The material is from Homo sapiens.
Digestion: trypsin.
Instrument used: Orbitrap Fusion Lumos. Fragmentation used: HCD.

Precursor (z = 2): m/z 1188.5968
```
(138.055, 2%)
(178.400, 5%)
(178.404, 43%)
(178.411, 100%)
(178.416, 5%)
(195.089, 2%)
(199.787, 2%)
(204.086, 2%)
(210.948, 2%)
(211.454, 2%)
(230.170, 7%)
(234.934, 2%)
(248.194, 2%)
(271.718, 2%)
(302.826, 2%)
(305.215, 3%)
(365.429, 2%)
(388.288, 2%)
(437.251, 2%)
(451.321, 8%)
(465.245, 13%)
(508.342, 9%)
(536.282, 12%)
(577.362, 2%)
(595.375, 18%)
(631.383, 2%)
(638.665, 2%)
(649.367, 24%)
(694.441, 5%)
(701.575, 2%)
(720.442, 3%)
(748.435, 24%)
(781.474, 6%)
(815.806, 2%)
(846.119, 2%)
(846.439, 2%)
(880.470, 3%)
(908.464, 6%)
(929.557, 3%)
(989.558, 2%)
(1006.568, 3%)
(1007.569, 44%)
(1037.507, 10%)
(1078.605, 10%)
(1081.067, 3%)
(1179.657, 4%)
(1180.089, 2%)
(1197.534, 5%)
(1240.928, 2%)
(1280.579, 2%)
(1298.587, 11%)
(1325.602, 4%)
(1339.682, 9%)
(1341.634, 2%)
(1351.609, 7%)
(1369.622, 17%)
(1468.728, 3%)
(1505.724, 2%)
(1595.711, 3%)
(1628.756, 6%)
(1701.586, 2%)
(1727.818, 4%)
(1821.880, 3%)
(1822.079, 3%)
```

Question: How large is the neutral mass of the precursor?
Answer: 2375.179 Da. Working: subtract the proton mass 1.00728 from the m/z, then multiply by 2.

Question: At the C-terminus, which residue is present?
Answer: K, that is, lysine.

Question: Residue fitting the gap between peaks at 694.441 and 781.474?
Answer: The residue mass of serine (S) is 87.032, which matches the gap of 87.033.

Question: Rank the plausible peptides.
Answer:
- [+304.2071]-C[+57.0215]ALVC[+57.0215]EC[+57.0215]TAPESVSGK[+304.2071] 99%

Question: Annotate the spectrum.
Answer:
y(7)	1007.57
b(3)	649.37
b(4)	748.44
y(3)	595.38
b(9)	1369.62
b(1)	465.25
b(2)	536.28
b(8)	1298.59
y(8)	1078.61
b(6)	1037.51
y(2)	508.34
y(10)	1339.68
y(1)	451.32
b(9)-H2O	1351.61
y(12)	1628.76
b(5)	908.46
y(5)	781.47
y(4)	694.44
b(7)	1197.53
y(13)	1727.82
y(9)	1179.66
a(4)	720.44
a(5)	880.47
b(11)	1595.71
tag ion	305.22
y(11)	1468.73
a(9)	1341.63
y(7)-H2O	989.56
b(8)-H2O	1280.58
prec-NH3 2+	1180.09
a(1)	437.25
y(3)-H2O	577.36